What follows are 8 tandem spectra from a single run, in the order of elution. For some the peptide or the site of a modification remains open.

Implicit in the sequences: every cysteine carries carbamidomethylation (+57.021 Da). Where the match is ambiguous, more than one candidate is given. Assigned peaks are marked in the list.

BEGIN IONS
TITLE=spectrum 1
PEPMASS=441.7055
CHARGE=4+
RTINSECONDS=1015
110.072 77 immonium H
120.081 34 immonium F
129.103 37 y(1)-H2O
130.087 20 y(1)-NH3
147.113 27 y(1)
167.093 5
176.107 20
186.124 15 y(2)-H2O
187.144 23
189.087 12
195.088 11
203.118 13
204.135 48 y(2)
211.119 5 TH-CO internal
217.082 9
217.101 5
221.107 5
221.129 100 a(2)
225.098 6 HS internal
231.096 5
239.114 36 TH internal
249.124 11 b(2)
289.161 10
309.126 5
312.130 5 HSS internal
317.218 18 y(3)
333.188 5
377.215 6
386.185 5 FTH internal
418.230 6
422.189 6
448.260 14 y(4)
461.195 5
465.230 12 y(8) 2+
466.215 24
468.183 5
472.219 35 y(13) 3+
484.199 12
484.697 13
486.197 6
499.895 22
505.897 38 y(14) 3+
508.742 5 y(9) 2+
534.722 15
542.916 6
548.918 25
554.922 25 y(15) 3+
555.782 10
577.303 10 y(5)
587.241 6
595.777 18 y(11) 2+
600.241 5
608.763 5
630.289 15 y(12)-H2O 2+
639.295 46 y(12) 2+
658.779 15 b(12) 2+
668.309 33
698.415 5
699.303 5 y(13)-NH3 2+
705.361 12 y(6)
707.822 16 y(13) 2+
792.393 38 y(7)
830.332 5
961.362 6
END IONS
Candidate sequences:
1. TFTHSSSSHSQEMLGK [0.99]
Explained intensity: 68% | Protein match: Zinc finger and BTB domain-containing protein 44 (ZBTB44, Q8NCP5)

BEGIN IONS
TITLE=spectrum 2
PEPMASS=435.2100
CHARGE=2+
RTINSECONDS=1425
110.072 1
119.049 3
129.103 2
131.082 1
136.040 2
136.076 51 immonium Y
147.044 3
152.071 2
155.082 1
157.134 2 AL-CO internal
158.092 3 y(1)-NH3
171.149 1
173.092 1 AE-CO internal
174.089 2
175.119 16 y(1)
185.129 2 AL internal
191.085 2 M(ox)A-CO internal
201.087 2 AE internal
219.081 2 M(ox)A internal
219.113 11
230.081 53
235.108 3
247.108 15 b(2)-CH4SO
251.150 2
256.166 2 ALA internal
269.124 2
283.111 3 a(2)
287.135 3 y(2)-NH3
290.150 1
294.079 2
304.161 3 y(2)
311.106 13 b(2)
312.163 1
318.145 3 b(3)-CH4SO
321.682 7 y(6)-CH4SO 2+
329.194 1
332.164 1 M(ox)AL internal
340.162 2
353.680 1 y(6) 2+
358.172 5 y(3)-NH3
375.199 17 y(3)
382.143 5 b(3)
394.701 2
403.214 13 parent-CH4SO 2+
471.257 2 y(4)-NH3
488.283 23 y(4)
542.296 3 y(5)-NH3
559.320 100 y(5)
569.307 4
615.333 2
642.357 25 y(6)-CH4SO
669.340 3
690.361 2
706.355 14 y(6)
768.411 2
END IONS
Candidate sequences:
1. YM(ox)ALAER [0.90]
Explained intensity: 75% | Protein match: WD repeat-containing protein WRAP73 (WRAP73, Q9P2S5)

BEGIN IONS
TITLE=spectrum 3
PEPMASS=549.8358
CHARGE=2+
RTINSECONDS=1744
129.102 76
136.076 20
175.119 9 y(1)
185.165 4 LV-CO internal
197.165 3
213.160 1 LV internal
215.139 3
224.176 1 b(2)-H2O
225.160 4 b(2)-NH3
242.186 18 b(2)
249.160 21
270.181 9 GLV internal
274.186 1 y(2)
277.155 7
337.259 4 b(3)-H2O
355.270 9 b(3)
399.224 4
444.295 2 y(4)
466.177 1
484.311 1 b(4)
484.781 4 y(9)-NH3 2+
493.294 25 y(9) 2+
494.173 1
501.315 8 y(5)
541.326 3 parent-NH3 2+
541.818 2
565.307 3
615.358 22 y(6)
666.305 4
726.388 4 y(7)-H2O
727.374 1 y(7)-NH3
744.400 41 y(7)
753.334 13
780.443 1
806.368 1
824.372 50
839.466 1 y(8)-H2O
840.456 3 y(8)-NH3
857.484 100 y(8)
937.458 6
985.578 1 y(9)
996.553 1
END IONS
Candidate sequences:
1. LKLENGGLVR [0.99]
Explained intensity: 56% | Protein match: ORC ubiquitin ligase 1 (OBI1, Q5W0B1)

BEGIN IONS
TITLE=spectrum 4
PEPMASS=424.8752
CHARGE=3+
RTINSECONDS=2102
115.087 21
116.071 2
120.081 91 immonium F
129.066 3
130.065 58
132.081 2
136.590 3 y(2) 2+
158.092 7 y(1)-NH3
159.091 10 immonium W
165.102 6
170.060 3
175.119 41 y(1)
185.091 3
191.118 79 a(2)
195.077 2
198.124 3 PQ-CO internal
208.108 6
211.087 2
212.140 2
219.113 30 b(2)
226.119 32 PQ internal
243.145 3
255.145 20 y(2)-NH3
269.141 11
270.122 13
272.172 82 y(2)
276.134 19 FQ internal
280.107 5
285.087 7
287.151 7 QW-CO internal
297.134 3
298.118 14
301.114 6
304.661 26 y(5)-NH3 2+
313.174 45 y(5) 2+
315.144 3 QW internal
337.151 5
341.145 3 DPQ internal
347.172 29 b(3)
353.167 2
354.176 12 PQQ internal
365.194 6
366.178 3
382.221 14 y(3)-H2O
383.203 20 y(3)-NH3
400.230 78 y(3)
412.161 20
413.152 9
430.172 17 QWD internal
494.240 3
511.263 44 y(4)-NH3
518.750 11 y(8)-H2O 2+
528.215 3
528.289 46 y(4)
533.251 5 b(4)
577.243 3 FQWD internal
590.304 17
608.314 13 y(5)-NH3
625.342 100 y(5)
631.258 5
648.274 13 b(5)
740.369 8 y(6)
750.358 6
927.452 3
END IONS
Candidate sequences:
1. AFQWDPQQPR [0.99]
Explained intensity: 78% | Protein match: WD repeat-containing protein WRAP73 (WRAP73, Q9P2S5)

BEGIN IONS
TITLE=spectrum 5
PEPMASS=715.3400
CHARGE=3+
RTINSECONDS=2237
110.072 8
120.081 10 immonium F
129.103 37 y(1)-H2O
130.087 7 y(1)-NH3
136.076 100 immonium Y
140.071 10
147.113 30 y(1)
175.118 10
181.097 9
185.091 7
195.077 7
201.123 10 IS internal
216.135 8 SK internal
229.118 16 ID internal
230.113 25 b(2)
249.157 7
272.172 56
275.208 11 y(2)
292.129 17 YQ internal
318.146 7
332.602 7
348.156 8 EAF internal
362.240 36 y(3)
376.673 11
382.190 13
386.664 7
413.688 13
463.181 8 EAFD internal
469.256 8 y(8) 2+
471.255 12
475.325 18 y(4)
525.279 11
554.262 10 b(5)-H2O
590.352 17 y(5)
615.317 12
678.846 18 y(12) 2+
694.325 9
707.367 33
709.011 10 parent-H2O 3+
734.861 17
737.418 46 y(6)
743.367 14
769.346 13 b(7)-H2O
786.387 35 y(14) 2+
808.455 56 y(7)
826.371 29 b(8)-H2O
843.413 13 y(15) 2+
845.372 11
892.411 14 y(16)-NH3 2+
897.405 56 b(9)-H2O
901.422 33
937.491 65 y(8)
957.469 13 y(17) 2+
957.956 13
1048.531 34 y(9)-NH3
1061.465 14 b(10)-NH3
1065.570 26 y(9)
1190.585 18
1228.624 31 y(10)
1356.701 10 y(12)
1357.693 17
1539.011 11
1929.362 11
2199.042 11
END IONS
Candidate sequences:
1. QTIDNSQGAYQEAFDISKK at M+1 [0.85]
2. another sequence or form [0.15]
Explained intensity: 68% | Protein match: 14-3-3 protein theta (YWHAQ, P27348)

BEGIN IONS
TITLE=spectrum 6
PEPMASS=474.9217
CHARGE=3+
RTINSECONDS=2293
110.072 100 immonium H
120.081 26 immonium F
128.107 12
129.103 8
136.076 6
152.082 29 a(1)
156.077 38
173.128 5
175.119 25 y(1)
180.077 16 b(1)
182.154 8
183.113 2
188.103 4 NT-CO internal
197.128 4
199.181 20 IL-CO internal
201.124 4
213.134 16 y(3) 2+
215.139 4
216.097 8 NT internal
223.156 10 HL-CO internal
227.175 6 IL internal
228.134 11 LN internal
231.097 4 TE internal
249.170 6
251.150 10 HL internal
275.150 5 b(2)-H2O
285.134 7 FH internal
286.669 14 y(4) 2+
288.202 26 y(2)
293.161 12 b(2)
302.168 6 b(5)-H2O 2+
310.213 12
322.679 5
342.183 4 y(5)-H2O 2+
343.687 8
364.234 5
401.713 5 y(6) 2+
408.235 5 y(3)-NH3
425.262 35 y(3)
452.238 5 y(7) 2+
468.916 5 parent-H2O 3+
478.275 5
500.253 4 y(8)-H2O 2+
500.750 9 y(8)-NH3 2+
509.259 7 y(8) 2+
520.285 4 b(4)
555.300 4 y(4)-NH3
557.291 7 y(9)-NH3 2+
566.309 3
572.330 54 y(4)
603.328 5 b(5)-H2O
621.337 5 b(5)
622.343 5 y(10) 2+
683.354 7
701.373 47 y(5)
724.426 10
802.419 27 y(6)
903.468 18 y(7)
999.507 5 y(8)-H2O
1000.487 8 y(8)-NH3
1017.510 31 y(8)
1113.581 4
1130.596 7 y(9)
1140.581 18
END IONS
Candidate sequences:
1. (ac)-HILNTTEFHLR [0.99]
Explained intensity: 79% | Protein match: WD repeat-containing protein WRAP73 (WRAP73, Q9P2S5)

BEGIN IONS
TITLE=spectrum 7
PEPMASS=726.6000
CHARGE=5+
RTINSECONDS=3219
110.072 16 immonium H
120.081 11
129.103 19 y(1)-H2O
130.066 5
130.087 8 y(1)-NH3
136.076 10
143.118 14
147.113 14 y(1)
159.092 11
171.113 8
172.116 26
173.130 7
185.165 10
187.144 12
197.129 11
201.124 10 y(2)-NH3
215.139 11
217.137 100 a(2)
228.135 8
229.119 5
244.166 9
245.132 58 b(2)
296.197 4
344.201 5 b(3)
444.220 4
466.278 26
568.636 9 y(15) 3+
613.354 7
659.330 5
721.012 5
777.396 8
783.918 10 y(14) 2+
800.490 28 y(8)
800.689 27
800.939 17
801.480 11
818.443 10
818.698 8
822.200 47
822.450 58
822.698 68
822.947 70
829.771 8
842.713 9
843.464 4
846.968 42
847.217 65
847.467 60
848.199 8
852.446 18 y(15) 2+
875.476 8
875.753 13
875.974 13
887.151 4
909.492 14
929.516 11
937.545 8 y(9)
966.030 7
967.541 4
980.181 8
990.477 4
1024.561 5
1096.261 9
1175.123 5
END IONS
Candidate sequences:
1. MLVSGAGDIKLTKDGNVLLHEMQIQHPTASLIAK [0.60]
2. another sequence or form [0.40]

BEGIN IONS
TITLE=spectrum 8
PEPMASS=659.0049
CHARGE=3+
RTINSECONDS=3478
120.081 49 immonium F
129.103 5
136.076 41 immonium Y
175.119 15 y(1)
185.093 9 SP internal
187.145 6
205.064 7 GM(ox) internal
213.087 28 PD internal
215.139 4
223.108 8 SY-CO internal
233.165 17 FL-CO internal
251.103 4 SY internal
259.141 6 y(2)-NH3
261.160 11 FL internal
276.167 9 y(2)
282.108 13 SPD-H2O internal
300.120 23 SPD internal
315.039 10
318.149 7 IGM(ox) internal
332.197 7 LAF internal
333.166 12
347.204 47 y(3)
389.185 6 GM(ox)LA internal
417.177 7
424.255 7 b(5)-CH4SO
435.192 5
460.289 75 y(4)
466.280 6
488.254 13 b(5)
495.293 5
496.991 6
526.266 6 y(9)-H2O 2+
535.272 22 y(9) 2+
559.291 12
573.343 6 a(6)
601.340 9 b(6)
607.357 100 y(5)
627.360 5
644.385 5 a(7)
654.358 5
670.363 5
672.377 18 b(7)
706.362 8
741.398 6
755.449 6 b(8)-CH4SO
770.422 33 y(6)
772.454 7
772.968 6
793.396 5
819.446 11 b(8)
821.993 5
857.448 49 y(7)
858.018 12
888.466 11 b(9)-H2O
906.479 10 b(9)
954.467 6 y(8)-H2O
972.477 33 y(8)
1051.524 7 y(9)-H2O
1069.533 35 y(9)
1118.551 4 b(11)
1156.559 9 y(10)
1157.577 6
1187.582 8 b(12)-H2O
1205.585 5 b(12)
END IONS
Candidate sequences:
1. IGIGM(ox)LAFSPDSYFLATR [0.99]
Explained intensity: 85% | Protein match: WD repeat-containing protein WRAP73 (WRAP73, Q9P2S5)

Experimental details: Source organism: Homo sapiens. Enzyme: trypsin. The fragmentation method was HCD.